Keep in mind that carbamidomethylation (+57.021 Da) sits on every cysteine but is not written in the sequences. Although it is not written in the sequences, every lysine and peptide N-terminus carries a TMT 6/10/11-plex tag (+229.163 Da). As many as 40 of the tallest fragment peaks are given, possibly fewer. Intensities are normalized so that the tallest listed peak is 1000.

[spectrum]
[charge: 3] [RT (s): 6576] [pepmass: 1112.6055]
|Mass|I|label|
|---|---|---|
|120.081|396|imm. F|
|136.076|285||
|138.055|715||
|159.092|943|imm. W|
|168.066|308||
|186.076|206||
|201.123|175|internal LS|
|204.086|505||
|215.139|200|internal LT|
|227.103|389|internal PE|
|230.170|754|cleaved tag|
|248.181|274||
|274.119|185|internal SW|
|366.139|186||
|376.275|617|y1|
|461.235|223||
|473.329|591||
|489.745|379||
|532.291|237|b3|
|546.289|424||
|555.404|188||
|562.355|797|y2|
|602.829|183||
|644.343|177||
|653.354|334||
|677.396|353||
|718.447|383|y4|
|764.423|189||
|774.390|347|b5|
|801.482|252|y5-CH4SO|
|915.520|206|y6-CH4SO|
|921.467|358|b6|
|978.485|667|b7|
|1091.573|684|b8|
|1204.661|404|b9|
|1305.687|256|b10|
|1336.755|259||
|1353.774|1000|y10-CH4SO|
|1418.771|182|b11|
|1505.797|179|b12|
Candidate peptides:
* SSQNQFGILTLSWNIPELVNM[Oxidation]GVWK, probability 0.98
Mods: oxidation on M21; Monoisotopic mass: 3334.7790 Da; Error: +4.7 ppm; Explained intensity: 62%; Bonds covered: 12 of 24; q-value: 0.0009; Organism: Bos taurus; Neutral mass: 3334.795 Da; Order not fixed by the main ion series: S1-Q3, N4-Q5, W13-M21, G22-V23

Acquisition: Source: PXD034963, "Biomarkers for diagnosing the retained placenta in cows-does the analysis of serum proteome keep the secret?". organism=Bos taurus. Experimental condition: material: serum; time: 12-24 h after calving; mixed groups: retained placenta and physiologic puerperium samples plus pooled internal standard. Digestion enzyme: trypsin. The peptides were measured on Q Exactive.